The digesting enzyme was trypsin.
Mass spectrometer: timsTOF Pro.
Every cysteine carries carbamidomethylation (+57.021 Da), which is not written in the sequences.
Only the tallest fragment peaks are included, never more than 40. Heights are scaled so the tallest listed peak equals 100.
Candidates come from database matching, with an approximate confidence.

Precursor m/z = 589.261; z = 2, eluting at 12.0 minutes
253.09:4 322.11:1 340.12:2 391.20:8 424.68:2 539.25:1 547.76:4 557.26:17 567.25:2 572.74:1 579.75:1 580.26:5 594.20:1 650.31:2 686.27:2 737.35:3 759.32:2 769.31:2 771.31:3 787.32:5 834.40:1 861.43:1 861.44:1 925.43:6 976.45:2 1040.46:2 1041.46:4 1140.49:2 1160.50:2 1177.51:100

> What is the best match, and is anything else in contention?
HDSTSTGTPM[+15.9949]K
Match confidence: 99%
Runners-up: -

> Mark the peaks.
253.09 is b2, 322.11 is b3-H2O, 340.12 is b3, 391.20 is y3, 580.26 is prec-H2O(2+), 650.31 is y6, 686.27 is b7, 737.35 is y7, 759.32 is a8, 769.31 is b8-H2O, 787.32 is b8, 861.43 is y9-CH4SO, 925.43 is y9, 976.45 is y10-CH4SO, 1040.46 is y10, 1177.51 is prec

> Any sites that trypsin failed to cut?
No missed sites.